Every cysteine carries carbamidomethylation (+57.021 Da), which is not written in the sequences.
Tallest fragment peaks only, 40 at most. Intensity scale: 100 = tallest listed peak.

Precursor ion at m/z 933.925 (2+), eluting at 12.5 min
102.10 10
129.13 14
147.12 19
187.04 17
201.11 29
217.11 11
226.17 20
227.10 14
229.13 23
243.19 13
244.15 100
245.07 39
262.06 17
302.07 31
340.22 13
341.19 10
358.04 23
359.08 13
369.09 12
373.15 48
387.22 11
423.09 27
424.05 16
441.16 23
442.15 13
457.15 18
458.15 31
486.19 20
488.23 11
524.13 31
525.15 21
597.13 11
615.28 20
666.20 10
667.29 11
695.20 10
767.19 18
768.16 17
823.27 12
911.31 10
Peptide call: AGEDLEVSEGLTCFDPK (near certain)
Calculated monoisotopic mass: 1865.8353 Da | Matched intensity: 36% | Order taken from the database: A1-D4, V7-T12, C13-D15
Peak assignments:
* 129.13 = b2 or y1-H2O
* 147.12 = y1
* 226.17 = y2-H2O
* 244.15 = y2
* 373.15 = b4
* 458.15 = a5
* 486.19 = b5
* 488.23 = y4-H2O
* 615.28 = b6
* 666.20 = y5

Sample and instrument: Protein digestion was performed with trypsin. These spectra were measured on Orbitrap Fusion Lumos. Fragment m/z values are accurate only to about 0.5.